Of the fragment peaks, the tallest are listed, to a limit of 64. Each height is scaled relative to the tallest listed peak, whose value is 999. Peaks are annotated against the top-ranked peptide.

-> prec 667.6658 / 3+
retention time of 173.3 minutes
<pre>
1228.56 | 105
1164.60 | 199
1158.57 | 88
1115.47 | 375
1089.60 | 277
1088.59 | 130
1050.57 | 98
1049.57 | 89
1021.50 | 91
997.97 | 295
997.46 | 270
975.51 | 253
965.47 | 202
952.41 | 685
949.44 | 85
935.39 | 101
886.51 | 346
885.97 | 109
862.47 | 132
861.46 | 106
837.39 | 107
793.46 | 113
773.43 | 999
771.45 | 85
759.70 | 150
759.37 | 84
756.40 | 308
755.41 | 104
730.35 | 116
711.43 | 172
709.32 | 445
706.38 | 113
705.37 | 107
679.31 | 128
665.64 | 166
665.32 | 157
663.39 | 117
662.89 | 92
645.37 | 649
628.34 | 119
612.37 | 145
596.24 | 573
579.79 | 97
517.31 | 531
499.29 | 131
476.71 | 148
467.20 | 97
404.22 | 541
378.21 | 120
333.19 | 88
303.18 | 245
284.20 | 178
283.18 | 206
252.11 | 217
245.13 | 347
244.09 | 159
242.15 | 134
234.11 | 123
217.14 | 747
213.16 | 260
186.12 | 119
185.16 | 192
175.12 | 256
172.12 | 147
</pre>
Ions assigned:
  175.12 y1
  242.15 IQ internal
  244.09 NE internal
  252.11 b2
  303.18 y3
  378.21 y7-H2O++
  404.22 y4
  467.20 b4
  476.71 b8++
  517.31 y5
  596.24 b5
  628.34 y6-NH3
  645.37 y6
  709.32 b6
  755.41 y7-H2O
  756.40 y7-NH3
  773.43 y7
  837.39 b7
  886.51 y8
  935.39 b8-NH3
  952.41 b8
  1049.57 y9
  1050.57 y9 13C
  1115.47 b9
  1164.60 y10
  1228.56 b10
What it could be:
1. NHTNEIQDYLQQLTGAR, probability 0.99
Modified residues: none
Chemical formula: C84H133N27O30
Error: +2.2 ppm
Protein: Glutaredoxin-1 (GLRX, P35754)
Position in protein: 52-68
Observed mass: 1999.976 Da
Stretches of unproven order: N1-H2, T3-N4, G15-A16

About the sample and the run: Material from Homo sapiens was analysed. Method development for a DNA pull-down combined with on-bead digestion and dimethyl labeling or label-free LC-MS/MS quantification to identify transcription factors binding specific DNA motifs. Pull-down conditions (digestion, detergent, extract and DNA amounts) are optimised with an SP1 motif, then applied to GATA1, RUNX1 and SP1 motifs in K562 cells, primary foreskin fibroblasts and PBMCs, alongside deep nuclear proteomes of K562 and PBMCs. Conditions of this sample: material: peripheral blood mononuclear cell nuclear extract; treatment: none (nuclear proteome); extract: nuclear extract, FASP digest; method: label-free, SAX fractionation; fraction: SAX pH 4. The technique used to fragment the peptides was HCD.